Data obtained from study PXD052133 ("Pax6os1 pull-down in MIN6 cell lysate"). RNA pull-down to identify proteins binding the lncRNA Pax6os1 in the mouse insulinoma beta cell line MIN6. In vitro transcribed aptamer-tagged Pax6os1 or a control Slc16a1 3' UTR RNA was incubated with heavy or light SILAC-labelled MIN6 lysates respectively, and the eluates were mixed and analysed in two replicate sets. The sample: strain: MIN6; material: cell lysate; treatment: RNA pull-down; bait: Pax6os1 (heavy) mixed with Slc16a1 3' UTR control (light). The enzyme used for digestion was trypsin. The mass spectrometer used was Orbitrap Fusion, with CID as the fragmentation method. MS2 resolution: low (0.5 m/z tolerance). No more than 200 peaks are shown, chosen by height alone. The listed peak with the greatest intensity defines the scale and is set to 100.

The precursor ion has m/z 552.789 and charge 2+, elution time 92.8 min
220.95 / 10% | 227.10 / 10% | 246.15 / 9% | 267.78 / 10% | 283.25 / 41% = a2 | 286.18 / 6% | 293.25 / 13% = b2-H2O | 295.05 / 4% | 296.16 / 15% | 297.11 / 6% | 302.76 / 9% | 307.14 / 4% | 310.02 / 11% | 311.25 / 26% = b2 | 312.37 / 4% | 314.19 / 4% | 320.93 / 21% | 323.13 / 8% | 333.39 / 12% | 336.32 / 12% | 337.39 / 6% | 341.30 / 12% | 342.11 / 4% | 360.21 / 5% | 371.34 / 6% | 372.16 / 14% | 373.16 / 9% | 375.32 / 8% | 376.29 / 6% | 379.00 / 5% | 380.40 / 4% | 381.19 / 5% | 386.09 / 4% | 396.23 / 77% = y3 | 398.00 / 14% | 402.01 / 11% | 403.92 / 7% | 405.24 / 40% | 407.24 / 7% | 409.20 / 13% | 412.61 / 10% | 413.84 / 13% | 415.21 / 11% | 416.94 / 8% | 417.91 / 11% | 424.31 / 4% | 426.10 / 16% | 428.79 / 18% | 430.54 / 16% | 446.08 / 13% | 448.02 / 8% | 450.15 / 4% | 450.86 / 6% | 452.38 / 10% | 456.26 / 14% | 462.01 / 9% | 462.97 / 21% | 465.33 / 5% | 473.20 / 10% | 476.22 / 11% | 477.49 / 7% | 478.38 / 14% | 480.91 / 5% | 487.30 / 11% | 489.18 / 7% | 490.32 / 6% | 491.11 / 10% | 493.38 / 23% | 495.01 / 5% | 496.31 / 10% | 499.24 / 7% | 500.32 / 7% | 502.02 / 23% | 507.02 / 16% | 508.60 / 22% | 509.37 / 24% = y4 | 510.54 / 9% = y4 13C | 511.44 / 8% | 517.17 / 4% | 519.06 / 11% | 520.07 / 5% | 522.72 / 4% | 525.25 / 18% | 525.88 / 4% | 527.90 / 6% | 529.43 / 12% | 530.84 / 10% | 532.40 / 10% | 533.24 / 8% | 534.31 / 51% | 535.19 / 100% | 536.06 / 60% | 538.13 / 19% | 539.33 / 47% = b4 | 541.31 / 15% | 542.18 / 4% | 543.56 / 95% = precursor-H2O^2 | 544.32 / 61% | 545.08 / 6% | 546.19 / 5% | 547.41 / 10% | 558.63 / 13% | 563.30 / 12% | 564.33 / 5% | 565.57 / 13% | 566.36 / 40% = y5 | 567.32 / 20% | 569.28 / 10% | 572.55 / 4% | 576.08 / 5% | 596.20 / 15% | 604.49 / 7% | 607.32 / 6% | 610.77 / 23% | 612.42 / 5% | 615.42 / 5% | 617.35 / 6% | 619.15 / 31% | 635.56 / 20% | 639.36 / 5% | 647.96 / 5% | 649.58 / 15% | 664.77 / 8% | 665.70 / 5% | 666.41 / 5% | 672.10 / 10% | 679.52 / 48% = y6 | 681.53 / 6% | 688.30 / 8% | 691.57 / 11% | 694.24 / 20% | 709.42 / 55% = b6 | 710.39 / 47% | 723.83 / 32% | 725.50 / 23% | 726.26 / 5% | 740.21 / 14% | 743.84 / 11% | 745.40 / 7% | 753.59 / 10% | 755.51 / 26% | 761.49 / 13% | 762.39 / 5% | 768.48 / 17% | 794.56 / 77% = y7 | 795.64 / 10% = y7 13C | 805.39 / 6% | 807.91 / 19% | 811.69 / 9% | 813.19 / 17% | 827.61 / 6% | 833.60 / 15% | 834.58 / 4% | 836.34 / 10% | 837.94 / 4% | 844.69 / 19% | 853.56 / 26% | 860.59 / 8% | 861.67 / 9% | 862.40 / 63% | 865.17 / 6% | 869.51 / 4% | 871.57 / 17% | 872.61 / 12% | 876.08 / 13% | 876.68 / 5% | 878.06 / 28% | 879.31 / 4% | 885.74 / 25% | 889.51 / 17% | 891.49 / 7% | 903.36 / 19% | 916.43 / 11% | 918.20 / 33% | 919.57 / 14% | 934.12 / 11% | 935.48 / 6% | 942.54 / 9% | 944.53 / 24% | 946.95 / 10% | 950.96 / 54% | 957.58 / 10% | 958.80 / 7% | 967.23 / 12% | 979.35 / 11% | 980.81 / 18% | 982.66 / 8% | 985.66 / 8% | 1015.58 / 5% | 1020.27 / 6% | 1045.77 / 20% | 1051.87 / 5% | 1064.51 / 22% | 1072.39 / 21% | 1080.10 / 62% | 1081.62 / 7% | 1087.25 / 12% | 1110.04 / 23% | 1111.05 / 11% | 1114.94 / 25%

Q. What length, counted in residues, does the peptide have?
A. Length: 9 residues.

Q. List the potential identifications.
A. YFDLGLPNR(+10.01), probability 98%

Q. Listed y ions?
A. y3, y4, y5, y6 and y7.

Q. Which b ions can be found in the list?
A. b2, b4 and b6.